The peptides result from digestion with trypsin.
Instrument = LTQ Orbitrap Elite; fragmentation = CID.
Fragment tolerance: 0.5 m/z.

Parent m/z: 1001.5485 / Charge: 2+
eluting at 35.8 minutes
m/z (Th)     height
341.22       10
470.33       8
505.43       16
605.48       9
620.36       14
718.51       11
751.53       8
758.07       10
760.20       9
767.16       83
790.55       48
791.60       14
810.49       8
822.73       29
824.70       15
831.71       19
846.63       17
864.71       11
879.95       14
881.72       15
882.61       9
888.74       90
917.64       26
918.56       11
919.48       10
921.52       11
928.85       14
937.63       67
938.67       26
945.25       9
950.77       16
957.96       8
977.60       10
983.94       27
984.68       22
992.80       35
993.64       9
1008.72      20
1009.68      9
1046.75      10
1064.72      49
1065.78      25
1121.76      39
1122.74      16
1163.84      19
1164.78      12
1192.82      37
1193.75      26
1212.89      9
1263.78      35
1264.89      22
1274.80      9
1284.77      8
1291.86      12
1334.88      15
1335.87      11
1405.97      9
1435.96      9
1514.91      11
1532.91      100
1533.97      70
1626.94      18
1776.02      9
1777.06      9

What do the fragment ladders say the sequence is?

The neutral mass calculated from the precursor m/z 1001.5485 and charge 2+ is 2001.082 Da.

y series, C-terminal residue first, counted from water plus a proton (19.018):
y ion 505.43: +486.41 = a gap (residues unknown)
y ion 620.36: +114.93 = D
y ion 790.55: +170.19 = a gap that fits A + V, or G + L/I (order open)
y ion 937.63: +147.08 = F
y ion 1008.72: +71.09 = A
y ion 1121.76: +113.04 = L/I
y ion 1192.82: +71.06 = A
y ion 1263.78: +70.96 = A
y ion 1334.88: +71.10 = A
y ion 1435.96: +101.08 = T
y ion 1532.91: +96.95 = P
y ion 1776.02: +243.11 = a gap that fits D + K/Q, or E + N, or G + W, or R + S (order open)
Final y -> MH+: 226.07 = a gap that fits E + P, or L/I + L/I (order open)

b series, N-terminal end first, starting from the mass of a proton (1.007):
b ion 341.22: +340.21 = a gap (residues unknown)
b ion 470.33: +129.11 = E
b ion 810.49: +340.16 = a gap (residues unknown)
b ion 881.72: +71.23 = A
b ion 1212.89: +331.17 = a gap (residues unknown)

Between the cleavages of b 341.22 and y 1776.02, by the precursor mass: 114.14 = N

These steps get as far as <gap 226.07>NEPTAAALAF<gap 170.19>D<gap 486.41>, leaving the gaps open. L is written for L/I.

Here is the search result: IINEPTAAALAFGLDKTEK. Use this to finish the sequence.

II accounts for the 226.07 gap (calc. 226.168).
GL accounts for the 170.19 gap (calc. 170.106).
KTEK accounts for the 486.41 gap (calc. 486.280).
Whole peptide: calculated 2001.078 Da, measured 2001.082.

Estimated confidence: almost certain, 99%
Explained peaks:
1532.91,y(15)
888.74,y(17)^2
767.16,y(15)^2
1533.97,y(15) M+1
937.63,y(8)
790.55,y(7)
1121.76,y(10)
1192.82,y(11)
992.80,precursor-H2O^2
1263.78,y(12)
822.73,y(16)-H2O^2
938.67,y(8) M+1
1193.75,y(11) M+1
1264.89,y(12) M+1
1008.72,y(9)
831.71,y(16)^2
1122.74,y(10) M+1
505.43,y(4)
1334.88,y(13)
881.72,b(9)
620.36,y(5)
791.60,y(7) M+1
928.85,b(18)^2
718.51,y(14)^2
1514.91,y(15)-H2O
1335.87,y(13) M+1
341.22,b(3)
977.60,b(10)-NH3
945.25,y(18)^2
1212.89,b(12)
1009.68,y(9) M+1
882.61,b(9) M+1
1776.02,y(17)
1777.06,y(17) M+1
1435.96,y(14)
470.33,b(4)
810.49,b(8)